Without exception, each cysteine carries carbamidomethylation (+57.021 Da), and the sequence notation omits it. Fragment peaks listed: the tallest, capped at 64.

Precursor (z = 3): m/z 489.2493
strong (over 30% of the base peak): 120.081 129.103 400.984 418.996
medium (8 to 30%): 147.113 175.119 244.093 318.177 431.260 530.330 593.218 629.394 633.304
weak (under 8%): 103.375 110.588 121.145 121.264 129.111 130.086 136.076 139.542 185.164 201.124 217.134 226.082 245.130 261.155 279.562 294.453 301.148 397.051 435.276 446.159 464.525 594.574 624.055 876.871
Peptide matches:
1) DSENFPFVVLGNK, probability 0.99
Molecular formula: C67H100N16O21 | Error: +0.8 ppm | Intensity explained: 56% | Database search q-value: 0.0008 | From protein: Rab7 protein (TRIADDRAFT_20105, B3RID8) | Protein positions: 114-126 | Stretches of unproven order: D1-F5, P6-F7
Fragment ions:
- 147.113: y1
- 261.155: y2
- 318.177: y3
- 431.260: y4
- 530.330: y5
- 629.394: y6
- 593.218: b5
- 129.103: y1-H2O
- 130.086: y1-NH3
- 301.148: y3-NH3
- 217.134: int FP-CO
- 226.082: int EN-H2O
- 244.093: int EN
- 245.130: int FP
- 120.081: imm F

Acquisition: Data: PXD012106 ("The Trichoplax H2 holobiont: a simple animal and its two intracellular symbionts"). This sample is of Trichoplax sp. H2 origin. The sample: material: whole animals. Digestion protease: trypsin. The measurements used Q Exactive as the mass spectrometer and HCD for fragmentation.